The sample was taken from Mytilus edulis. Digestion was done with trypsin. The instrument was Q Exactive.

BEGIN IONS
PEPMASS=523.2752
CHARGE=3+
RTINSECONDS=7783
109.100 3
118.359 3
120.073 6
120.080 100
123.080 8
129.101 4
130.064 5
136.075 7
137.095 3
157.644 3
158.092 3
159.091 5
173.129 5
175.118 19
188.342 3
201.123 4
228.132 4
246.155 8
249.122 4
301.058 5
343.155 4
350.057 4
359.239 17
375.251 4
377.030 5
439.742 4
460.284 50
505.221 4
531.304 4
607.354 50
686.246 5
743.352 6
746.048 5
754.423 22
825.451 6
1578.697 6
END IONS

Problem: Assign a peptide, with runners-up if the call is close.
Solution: ASINVEEAFFTLAR (very high)

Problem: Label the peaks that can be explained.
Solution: [(120.08, "immonium F"), (607.35, "y5"), (460.28, "y4"), (754.42, "y6"), (175.12, "y1"), (359.24, "y3"), (246.16, "y2"), (825.45, "y7"), (743.35, "b7"), (173.13, "SI-28 internal"), (249.12, "FT internal"), (228.13, "IN internal"), (201.12, "SI internal"), (158.09, "y1-17")]

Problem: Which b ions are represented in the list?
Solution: b7.

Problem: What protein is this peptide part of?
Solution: RAB8A (MEDL_5501, A0A8S3Q4M6), residues 154 to 167.